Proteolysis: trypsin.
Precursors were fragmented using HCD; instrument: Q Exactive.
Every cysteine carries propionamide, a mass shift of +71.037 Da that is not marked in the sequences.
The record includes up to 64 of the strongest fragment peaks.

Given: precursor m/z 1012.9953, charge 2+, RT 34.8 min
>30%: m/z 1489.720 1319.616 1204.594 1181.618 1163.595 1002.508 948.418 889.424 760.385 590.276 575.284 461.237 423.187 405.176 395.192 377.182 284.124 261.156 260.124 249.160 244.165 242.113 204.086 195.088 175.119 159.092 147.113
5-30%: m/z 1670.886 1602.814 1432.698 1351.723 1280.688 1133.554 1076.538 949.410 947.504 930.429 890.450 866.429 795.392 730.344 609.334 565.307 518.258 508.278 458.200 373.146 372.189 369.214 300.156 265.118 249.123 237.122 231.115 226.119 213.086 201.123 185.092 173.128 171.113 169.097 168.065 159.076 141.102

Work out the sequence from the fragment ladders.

Precursor record: m/z 1012.9953 | charge 2+ | neutral mass 2023.976 Da.

Stepping through the y ions from the C-terminus, beginning from water plus a proton (19.018):
y1 147.113: +128.095 = K
y2 261.156: +114.043 = N
y4 461.237: +200.081 = possibly A + E
y5 590.276: +129.039 = E
y7 760.385: +170.109 = possibly A + V, or G + L/I
y8 889.424: +129.039 = E
y9 1002.508: +113.084 = L/I
y10 1133.554: +131.046 = M
y11 1204.594: +71.040 = A
y12 1319.616: +115.022 = D
y13 1432.698: +113.082 = L/I
y14 1489.720: +57.022 = G
y15 1602.814: +113.094 = L/I
Last y ion to whole peptide (MH+): 422.17 = a gap, not read here

Series: b; read from: N-terminus; start: a proton (1.007):
b2 159.076: +158.069 = possibly A + S, or G + T
b3 260.124: +101.048 = T
b4 423.187: +163.063 = Y

Putting the steps together: [gap 158.069]TYLGLDAMLE[gap 170.109]E[gap 200.081]NK. This is not a full sequence. Read L as L or I.

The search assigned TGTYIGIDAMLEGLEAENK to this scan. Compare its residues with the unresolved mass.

The gap of 158.069 is TG, calculated 158.069.
The gap of 170.109 is GL, calculated 170.106.
The gap of 200.081 is AE, calculated 200.080.
The peptide's calculated mass is 2023.977 Da.

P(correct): 99%
Identified fragments: 147.113 is y1, 261.156 is y2, 461.237 is y4, 590.276 is y5, 760.385 is y7, 889.424 is y8, 1002.508 is y9, 1133.554 is y10, 1204.594 is y11, 1319.616 is y12, 1432.698 is y13, 1489.720 is y14, 1602.814 is y15, 159.076 is b2, 260.124 is b3, 423.187 is b4, 372.189 is y3-H2O, 242.113 is b3-H2O, 405.176 is b4-H2O, 518.258 is b5-H2O, 575.284 is b6-H2O, 395.192 is a4, 171.113 is internal IG, 237.122 is internal TY-CO, 265.118 is internal TY, 300.156 is internal IDA